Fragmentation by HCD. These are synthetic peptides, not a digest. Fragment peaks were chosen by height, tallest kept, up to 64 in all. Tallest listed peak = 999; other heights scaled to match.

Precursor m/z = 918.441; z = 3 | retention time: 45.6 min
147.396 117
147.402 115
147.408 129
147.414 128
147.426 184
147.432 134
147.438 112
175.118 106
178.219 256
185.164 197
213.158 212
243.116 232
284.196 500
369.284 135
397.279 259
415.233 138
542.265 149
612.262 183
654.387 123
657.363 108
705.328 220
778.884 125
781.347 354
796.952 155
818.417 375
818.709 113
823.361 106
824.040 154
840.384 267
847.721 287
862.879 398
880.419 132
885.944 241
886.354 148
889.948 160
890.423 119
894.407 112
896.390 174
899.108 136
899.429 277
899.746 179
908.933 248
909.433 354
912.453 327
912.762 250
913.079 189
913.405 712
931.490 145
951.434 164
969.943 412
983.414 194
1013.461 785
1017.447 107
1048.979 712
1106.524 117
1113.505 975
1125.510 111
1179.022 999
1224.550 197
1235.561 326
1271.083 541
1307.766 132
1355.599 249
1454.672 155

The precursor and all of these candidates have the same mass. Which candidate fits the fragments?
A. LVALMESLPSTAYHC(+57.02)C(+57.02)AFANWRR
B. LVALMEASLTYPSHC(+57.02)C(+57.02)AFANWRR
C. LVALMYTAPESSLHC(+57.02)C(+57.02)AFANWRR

B

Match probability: 0.99
Annotated peaks: 175.118 is y1 | 781.347 is y12^2+ | 862.879 is y13^2+ | 913.405 is y14^2+ | 969.943 is y15^2+ | 1013.461 is y16^2+ | 1048.979 is y17^2+ | 1113.505 is y18^2+ | 1179.022 is y19^2+ | 1235.561 is y20^2+ | 824.040 is y20^3+ | 1271.083 is y21^2+ | 847.721 is y21^3+ | 213.158 is b2 | 284.196 is b3 | 397.279 is b4 | 657.363 is b6 | 612.262 is y9-NH3^2+ | 185.164 is a2 | 369.284 is a4 | 912.762 is p-NH3^3+ | 415.233 is int(VALM)